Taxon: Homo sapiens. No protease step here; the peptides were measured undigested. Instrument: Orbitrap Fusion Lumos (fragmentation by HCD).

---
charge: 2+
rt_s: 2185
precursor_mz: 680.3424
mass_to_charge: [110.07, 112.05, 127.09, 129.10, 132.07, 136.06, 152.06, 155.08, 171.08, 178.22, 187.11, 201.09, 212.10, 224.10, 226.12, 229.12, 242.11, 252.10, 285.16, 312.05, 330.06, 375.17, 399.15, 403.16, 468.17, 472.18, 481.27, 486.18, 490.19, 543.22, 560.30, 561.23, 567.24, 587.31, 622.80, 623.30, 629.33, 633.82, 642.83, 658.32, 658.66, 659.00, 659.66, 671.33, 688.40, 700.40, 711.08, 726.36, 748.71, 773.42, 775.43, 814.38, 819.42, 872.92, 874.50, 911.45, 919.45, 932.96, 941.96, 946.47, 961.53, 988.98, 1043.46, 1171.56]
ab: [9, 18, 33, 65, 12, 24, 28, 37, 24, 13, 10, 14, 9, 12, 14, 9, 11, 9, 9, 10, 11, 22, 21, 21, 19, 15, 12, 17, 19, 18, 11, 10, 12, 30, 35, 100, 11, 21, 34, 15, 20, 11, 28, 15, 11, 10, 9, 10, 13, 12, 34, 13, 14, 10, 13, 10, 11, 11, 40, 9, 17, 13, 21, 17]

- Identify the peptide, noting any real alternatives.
  (pyro)-QSAESVSKGGEKLG (confident, 99%)

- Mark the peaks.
  642.83 b13++
775.43 y8
171.08 a2
1043.46 b11
633.82 b13-H2O++
399.15 b4
468.17 b5-H2O
1171.56 b12
961.53 y10
486.18 b5
671.33 p-H2O++
874.50 y9
481.27 y10++
567.24 b6-H2O
242.11 a3
560.30 y6
688.40 y7
252.10 b3-H2O